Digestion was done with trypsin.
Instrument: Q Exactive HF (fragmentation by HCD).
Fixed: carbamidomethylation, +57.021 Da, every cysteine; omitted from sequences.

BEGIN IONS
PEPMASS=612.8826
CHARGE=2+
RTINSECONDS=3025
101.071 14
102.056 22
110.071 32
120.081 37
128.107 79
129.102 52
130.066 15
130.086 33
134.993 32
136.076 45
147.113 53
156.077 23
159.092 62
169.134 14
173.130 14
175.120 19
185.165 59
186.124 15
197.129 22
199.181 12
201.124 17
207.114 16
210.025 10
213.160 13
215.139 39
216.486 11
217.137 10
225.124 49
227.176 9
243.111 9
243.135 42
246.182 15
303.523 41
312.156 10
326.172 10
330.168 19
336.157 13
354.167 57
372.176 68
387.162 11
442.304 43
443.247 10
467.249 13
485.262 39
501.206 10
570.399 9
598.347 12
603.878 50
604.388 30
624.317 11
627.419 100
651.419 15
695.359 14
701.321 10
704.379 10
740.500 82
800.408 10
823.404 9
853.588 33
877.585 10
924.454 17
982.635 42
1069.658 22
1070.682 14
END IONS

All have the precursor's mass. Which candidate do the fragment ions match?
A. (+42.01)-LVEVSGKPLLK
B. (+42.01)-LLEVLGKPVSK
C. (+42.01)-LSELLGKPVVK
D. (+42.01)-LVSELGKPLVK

Candidate C. Matching the b and y ions to the spectrum gives 2 for A, 2 for B, 13 for C and 3 for D.

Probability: 0.90
Matched peaks: 102.056 is imm E, 128.107 is a1, 129.102 is y1-H2O, 130.086 is y1-NH3, 147.113 is y1, 169.134 is internal PV-CO, 186.124 is internal GK, 197.129 is internal PV, 199.181 is internal LL-CO, 215.139 is a2, 225.124 is b2-H2O, 227.176 is internal LL, 243.135 is b2, 246.182 is y2, 312.156 is internal SEL-H2O, 330.168 is internal SEL, 354.167 is b3-H2O, 372.176 is b3, 442.304 is y4, 467.249 is b4-H2O, 485.262 is b4, 570.399 is y5, 598.347 is b5, 603.878 is prec-H2O 2+, 627.419 is y6, 740.500 is y7, 853.588 is y8, 982.635 is y9, 1069.658 is y10